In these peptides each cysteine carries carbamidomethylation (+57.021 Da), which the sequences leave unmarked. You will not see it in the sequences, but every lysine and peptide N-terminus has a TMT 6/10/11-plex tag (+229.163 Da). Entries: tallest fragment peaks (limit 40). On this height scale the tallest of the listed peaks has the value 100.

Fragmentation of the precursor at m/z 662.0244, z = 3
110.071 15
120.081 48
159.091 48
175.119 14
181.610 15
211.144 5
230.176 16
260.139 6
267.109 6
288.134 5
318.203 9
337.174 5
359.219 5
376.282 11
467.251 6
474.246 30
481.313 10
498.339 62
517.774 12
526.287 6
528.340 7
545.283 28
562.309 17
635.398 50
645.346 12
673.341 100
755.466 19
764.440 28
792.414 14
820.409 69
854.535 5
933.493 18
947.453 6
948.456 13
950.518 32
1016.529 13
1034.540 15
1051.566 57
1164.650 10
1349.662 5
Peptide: EDAQFITWEHPLIR
Estimated confidence: near certain, 99%
Other possibilities: none
Share of listed intensity explained: 85%
Bond coverage: 10 of 13
Protein match: RNA polymerase-associated protein RapA (rapA, P60241)
Residues: 772-785
Observed mass: 1983.051 Da
Order taken from the database: E1-D2, P11-I13
Peak identities: b4 = 673.341; b5 = 820.409; y4 = 498.339; y8 = 1051.566; y5 = 635.398; imm(F) = 120.081; imm(W) = 159.091; y7 = 950.518; b2 = 474.246; y6 = 764.440; b3 = 545.283; b6 = 933.493; imm(H) = 110.071; b7 = 1034.540; a5 = 792.414; y1 = 175.119; b7-H2O = 1016.529; y8-NH3 2+ = 517.774; y9 = 1164.650; y4-NH3 = 481.313; y5 2+ = 318.203; y7-NH3 2+ = 467.251; int. TW-CO = 260.139; y8 2+ = 526.287; int. EH = 267.109; int. PL = 211.144; b9 = 1349.662; int. TW = 288.134

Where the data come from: Material from Escherichia coli was analysed. Sample conditions: strain: DH5-alpha; material: cell lysate digest; medium: LB broth. The peptides result from digestion with trypsin. Peptides were fragmented with HCD and the spectra were recorded on Orbitrap Fusion.